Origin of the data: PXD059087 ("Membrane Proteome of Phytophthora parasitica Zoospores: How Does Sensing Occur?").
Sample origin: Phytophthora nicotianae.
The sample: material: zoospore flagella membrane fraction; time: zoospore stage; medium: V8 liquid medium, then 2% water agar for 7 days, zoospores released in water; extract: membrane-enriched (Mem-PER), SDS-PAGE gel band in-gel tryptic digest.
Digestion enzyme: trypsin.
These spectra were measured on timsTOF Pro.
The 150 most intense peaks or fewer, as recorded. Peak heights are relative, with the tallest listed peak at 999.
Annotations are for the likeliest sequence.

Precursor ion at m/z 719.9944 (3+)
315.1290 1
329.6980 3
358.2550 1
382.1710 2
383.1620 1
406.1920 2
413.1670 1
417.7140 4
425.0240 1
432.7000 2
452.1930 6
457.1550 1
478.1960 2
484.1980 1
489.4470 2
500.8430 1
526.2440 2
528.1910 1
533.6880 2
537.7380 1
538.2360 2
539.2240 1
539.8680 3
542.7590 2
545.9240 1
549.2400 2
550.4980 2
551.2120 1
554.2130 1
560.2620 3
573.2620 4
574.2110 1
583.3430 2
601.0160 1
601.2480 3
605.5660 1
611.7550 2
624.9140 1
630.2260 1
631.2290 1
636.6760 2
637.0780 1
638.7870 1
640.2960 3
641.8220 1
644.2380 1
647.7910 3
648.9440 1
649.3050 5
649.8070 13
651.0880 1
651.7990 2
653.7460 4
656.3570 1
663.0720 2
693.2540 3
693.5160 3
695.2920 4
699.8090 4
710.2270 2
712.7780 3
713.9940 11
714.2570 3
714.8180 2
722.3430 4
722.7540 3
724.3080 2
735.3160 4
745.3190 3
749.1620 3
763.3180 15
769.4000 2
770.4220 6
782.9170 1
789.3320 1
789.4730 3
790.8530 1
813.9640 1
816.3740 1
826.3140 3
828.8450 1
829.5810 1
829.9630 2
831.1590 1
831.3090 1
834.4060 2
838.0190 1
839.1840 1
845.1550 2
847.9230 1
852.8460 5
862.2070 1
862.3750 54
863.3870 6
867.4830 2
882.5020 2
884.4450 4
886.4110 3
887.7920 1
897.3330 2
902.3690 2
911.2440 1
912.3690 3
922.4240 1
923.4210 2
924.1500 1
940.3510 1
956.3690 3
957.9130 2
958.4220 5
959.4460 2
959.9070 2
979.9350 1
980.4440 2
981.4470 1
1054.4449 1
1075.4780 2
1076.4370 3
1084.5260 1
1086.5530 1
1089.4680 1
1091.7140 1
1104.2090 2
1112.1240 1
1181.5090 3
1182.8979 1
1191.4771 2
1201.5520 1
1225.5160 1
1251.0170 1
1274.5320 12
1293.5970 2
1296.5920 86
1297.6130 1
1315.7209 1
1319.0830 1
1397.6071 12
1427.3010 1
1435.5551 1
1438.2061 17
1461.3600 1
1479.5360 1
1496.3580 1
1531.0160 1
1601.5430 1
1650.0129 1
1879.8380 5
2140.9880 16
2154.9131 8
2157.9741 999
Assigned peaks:
ion	m/z
b(3)	315.1290
b(4)	452.1930
b(10)++	537.7380
b(5)	539.2240
y(10)++	542.7590
b(11)++	573.2620
y(5)	583.3430
y(12)-NH3++	640.2960
b(13)++	695.2920
precursor-H2O+++	713.9940
a(7)	735.3160
b(7)	763.3180
y(7)	769.4000
b(16)++	852.8460
b(8)	862.3750
y(8)	884.4450
y(17)++	922.4240
b(18)++	957.9130
b(9)	959.4460
y(18)++	979.9350
y(10)	1084.5260
y(11)-H2O	1181.5090
b(12)	1274.5320
y(12)	1296.5920
precursor	2157.9741
Peptide candidates:
* AQDHSSHVPDAEDGEEPLPK | 60%